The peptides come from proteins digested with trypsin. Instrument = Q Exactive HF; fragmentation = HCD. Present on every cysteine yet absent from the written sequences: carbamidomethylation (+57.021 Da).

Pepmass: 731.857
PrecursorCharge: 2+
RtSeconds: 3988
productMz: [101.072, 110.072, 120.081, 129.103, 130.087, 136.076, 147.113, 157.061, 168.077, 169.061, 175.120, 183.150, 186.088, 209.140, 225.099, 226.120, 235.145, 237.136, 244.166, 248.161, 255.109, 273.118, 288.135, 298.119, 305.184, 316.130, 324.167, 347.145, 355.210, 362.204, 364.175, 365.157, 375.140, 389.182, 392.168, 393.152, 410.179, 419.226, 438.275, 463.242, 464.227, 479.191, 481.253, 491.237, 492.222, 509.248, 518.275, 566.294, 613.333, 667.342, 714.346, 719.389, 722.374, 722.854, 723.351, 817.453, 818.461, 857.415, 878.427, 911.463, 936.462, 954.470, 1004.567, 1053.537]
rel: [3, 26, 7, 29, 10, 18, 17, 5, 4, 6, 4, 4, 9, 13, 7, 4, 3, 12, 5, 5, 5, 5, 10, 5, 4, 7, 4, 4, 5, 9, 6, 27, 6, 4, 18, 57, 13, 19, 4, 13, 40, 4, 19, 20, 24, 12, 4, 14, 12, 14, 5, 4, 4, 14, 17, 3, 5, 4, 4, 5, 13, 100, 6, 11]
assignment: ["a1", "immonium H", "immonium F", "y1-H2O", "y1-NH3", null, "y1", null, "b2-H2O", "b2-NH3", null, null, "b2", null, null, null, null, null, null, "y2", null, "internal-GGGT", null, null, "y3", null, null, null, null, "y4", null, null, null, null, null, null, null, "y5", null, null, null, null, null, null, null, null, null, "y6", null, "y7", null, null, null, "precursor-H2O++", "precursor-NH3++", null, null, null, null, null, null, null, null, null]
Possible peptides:
1. QGTHFPQTFGGGTK | 0.98
Molecular formula: C65H95N19O20 | Share of listed intensity explained: 27% | Bond coverage: 8 of 13 | Neutral mass: 1461.699 Da | Specificity: one end was not made by the enzyme